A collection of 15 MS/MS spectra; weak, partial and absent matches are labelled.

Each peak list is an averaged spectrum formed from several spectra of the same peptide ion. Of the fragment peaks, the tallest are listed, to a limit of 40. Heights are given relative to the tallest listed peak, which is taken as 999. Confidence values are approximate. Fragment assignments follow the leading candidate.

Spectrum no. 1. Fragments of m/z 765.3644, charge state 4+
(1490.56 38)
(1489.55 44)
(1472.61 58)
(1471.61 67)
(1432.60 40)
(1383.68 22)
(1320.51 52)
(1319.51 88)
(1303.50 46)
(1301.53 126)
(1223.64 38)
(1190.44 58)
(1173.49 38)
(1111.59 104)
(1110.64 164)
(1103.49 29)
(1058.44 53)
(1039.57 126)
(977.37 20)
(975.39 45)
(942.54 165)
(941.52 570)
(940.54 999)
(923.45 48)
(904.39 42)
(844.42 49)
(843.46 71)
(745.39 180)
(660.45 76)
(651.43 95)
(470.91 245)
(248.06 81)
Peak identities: y7 at 843.46; y8 at 940.54; y8²⁺ at 470.91; y9 at 1039.57; y10 at 1110.64; y11 at 1223.64; y12 at 1383.68; b11 at 1190.44; b12 at 1319.51; b12²⁺ at 660.45; b13 at 1432.60; b14 at 1489.55; b14²⁺ at 745.39; b18²⁺ at 975.39; b10-H2O at 1058.44; b11-NH3 at 1173.49; b12-H2O at 1301.53; b12-H2O²⁺ at 651.43; b14-H2O at 1471.61; y7 13C at 844.42; y8 13C at 941.52; y10 13C at 1111.59; b12 13C at 1320.51; b14 13C at 1490.56
Match: ESGAAMDREENELGVSC[+57.0215]IAVPVFDIHGR (prob. 90%)

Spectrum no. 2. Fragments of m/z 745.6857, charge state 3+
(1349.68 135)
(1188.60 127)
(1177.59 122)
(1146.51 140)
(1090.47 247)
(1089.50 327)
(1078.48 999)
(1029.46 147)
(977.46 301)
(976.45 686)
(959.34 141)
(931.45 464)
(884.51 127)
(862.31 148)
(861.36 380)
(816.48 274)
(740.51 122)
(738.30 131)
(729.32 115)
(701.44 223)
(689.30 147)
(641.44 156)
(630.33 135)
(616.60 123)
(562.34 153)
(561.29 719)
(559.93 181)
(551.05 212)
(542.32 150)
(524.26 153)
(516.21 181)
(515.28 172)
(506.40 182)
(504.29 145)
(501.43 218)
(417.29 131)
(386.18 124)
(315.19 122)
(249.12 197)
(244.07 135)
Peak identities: y5 at 504.29; y6 at 561.29; y7 at 689.30; y9 at 861.36; y10 at 976.45; y11 at 1089.50; y12 at 1188.60; y14²⁺ at 740.51; b4 at 542.32; b5 at 641.44; b7 at 884.51; b9 at 1146.51; b10²⁺ at 630.33; y8-NH3 at 729.32; b6-H2O at 738.30; b8-H2O at 1029.46; a2 at 249.12; b4-H2O or b8²⁺ at 524.26; y6 13C at 562.34; y9 13C at 862.31; y10 13C at 977.46; y11 13C at 1090.47
Match: EFQHVDKYVLDN[+0.9840]GQGGSGQR (prob. 99%)

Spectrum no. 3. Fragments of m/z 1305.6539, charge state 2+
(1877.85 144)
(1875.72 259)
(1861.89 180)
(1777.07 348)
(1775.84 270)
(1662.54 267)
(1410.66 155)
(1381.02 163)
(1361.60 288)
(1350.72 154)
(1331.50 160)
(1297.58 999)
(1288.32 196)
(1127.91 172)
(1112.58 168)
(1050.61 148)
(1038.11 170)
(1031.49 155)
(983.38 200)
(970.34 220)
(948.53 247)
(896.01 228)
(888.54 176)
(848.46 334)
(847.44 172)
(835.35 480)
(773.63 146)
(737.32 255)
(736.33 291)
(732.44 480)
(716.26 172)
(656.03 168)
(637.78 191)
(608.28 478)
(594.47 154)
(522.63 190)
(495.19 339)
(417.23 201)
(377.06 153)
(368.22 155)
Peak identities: y3 at 417.23; y6 at 732.44; y7 at 847.44; y12 at 1361.60; y16 at 1775.84; y16²⁺ at 888.54; b4 at 495.19; b5 at 608.28; b6 at 736.33; b7 at 835.35; b8 at 948.53; b12 at 1350.72; b9-H2O at 1031.49; b17-NH3 at 1861.89; precursor-NH3²⁺ at 1297.58
Match: NNEHIQVITSLTNALDDESVIER (prob. 90%)

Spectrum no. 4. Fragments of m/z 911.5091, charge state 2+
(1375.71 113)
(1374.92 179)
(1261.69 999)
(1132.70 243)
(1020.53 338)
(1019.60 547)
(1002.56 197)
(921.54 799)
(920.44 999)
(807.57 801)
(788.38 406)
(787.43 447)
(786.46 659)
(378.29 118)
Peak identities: y8 at 807.57; y9 at 920.44; y10 at 1019.60; y11 at 1132.70; y12 at 1261.69; y13 at 1374.92; y10-NH3 at 1002.56; b7-NH3 at 786.46; y10 13C at 1020.53
Match: FQTAIELVIGFVNGSVK (prob. 90%)

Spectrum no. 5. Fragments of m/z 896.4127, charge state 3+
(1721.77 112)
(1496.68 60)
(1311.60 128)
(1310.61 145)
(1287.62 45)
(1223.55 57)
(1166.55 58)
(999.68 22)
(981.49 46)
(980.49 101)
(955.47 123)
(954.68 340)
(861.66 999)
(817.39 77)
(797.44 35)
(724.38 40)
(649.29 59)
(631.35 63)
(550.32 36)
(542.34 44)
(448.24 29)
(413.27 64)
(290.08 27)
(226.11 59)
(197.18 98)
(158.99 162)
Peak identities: y7 at 817.39; y8 at 980.49; y9 at 1166.55; y10 at 1223.55; y11 at 1310.61; y13 at 1496.68; y15³⁺ at 542.34; y16 at 1721.77; y16²⁺ at 861.66; y17²⁺ at 954.68; y23²⁺ at 1287.62; b6 at 649.29; b2-H2O at 197.18; b4-H2O at 413.27; a5 at 550.32; immonium W at 158.99; y8 13C at 981.49; y11 13C at 1311.60
Match: LTESFAMWPGASVSGWYFSHPDSK (prob. 90%)

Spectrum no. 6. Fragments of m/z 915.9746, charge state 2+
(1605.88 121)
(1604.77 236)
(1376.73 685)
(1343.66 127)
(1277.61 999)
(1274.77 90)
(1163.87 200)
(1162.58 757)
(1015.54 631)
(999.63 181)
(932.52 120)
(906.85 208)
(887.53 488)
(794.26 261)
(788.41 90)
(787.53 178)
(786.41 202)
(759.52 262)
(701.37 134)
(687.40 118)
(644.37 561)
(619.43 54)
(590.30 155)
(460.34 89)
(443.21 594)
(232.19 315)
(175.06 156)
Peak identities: y1 at 175.06; y2 at 232.19; y6 at 644.37; y7 at 759.52; y8 at 887.53; y9 at 1015.54; y10 at 1162.58; y11 at 1277.61; y12 at 1376.73; y14 at 1604.77; precursor-H2O²⁺ at 906.85; y14 13C at 1605.88
Match: LIPMVDFQQDGELLGR (prob. 99%)

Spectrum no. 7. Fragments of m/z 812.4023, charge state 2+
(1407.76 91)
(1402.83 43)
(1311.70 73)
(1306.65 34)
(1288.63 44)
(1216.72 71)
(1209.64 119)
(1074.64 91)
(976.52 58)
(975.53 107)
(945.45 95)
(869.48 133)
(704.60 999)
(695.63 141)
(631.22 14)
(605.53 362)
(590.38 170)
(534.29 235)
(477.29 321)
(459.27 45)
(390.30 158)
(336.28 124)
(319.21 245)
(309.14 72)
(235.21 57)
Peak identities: y3 at 319.21; y4 at 390.30; y5 at 477.29; y6 at 590.38; y10 at 975.53; y12 at 1209.64; y12²⁺ at 605.53; y14 at 1407.76; y14²⁺ at 704.60; y5-H2O at 459.27; y14-H2O²⁺ at 695.63; b5-H2O at 534.29; b6-H2O at 631.22; b9-H2O at 945.45; b12-H2O at 1216.72; b13-NH3 at 1288.63; b14-H2O at 1402.83; y10 13C at 976.52
Match: DTPTHPNSLALSADGK (prob. 90%)

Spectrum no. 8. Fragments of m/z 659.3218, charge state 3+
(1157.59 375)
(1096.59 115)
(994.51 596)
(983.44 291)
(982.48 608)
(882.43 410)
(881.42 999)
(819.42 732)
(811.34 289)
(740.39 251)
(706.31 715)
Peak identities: y8 at 881.42; y9 at 994.51; y10 at 1157.59; b6 at 706.31; b7 at 819.42; b8 at 982.48; y8 13C at 882.43; b8 13C at 983.44
Match: KYDANNIYLAANYGETR (prob. 90%)

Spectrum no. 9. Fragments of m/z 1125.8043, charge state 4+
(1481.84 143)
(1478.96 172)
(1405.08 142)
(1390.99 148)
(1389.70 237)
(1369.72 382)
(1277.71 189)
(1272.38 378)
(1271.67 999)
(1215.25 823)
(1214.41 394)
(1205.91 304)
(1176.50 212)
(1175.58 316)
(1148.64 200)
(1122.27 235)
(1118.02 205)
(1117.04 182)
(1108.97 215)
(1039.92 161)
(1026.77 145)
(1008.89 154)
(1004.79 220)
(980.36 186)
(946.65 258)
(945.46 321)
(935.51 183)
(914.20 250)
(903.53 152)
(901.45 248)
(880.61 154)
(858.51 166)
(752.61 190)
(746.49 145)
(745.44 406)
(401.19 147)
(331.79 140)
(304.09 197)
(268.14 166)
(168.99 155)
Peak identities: y2 at 304.09; y6 at 745.44; y7 at 858.51; y8 at 945.46; y10 at 1175.58; y12 at 1389.70; y28³⁺ at 1008.89; y43³⁺ at 1481.84; b25²⁺ at 1214.41; b29²⁺ at 1405.08; b31³⁺ at 1004.79; b22-H2O²⁺ at 1039.92; b25-H2O²⁺ or b25-NH3²⁺ at 1205.91; y6 13C at 746.49; y10 13C at 1176.50
Match: GGTAHFEYVAGGASN[+0.9840]GLAHVAQDSEIPVAFGVLTTESIEQAIER (prob. 90%)

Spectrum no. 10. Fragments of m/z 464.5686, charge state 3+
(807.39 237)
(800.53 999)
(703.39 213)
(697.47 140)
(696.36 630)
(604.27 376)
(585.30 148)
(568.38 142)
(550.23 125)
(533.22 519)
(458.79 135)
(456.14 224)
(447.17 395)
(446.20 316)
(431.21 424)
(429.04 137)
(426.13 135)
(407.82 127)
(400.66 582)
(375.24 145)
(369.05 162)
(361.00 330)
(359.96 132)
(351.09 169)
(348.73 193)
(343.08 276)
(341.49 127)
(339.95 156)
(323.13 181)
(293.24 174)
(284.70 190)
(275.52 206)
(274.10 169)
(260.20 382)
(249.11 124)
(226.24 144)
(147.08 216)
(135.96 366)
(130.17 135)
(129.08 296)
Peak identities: y1 at 147.08; y2 at 260.20; y4 at 446.20; y5 at 533.22; y11²⁺ at 604.27; b3 at 323.13; b5²⁺ at 249.11; b6 at 568.38; b6²⁺ at 284.70; y1-H2O at 129.08; y7-NH3 at 807.39; b6-H2O at 550.23; y6²⁺ or b7²⁺ at 348.73; y6 or b7 at 696.36; precursor-H2O³⁺ at 458.79; immonium Y at 135.96
Match: KGHSSAQYSGEIK (prob. 99%)

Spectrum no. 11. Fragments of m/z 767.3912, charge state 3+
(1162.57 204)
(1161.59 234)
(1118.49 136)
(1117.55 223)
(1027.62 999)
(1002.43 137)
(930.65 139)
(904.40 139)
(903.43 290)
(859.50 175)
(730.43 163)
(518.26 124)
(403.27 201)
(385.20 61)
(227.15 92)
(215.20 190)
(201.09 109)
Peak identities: y3 at 403.27; y4 at 518.26; y8 at 903.43; y9 at 1002.43; y10 at 1117.55; y3-H2O at 385.20; a2 at 215.20; y8 13C at 904.40; y10 13C at 1118.49
Match: ELGFPGLVTGVLDVDGNVDMPR (prob. 60%)

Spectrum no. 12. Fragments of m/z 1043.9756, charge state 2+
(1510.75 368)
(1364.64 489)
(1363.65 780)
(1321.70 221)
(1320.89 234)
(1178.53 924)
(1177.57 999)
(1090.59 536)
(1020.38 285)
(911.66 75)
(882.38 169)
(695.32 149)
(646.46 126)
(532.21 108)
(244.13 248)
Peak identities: y5 at 646.46; y9 at 1090.59; y10 at 1177.57; y11 at 1363.65; y12 at 1510.75; a8 at 882.38; y10 13C at 1178.53; y11 13C at 1364.64
Match: GIDSGFFWSAMQNAVDWR (prob. 90%)

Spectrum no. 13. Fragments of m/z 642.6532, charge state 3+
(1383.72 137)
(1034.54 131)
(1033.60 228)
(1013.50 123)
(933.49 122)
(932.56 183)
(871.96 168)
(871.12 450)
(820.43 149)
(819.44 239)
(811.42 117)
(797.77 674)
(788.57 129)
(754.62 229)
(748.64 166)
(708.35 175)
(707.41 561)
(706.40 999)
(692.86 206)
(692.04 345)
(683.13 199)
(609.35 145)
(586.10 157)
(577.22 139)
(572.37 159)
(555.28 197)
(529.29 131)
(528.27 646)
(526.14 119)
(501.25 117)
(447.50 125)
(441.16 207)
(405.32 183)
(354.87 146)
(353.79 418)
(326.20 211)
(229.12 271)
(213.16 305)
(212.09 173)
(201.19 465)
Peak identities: y2 at 213.16; y3 at 326.20; y4 at 441.16; y5 at 528.27; y7 at 754.62; y8 at 811.42; y10 at 1013.50; b2 at 229.12; b5 at 501.25; b6 at 572.37; b6-NH3 at 555.28; a2 at 201.19; y5 13C at 529.29
Match: DLANSAIDLSDGLISDLGH (prob. 99%)

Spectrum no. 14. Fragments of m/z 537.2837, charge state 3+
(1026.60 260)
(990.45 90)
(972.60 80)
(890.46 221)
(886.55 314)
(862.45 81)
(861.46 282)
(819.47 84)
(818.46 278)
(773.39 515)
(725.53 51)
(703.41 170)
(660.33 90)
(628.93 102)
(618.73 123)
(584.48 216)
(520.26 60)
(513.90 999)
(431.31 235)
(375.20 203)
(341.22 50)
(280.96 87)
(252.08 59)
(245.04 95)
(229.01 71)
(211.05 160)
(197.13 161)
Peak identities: y3 at 375.20; y4²⁺ at 252.08; y6 at 703.41; y7 at 818.46; y9 at 1026.60; y9²⁺ at 513.90; b9-H2O at 990.45; b5 or y5-H2O at 584.48; b11²⁺ or y11-H2O²⁺ at 618.73; y7 13C at 819.47
Match: ELIPMHADTVQISR (prob. 90%)

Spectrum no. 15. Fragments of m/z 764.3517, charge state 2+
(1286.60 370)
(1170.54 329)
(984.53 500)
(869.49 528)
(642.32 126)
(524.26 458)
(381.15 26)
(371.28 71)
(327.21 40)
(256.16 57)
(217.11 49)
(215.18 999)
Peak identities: y4 at 524.26; y7 at 869.49; y8 at 984.53; y10 at 1170.54; b6-NH3 at 642.32; a2 at 215.18
Match: ELN[+0.9840]ADDVVFSFDR (prob. 90%)

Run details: The sample comes from Escherichia coli. How were the ions fragmented? By HCD. Low-resolution MS/MS; allow 0.5 m/z on fragment masses.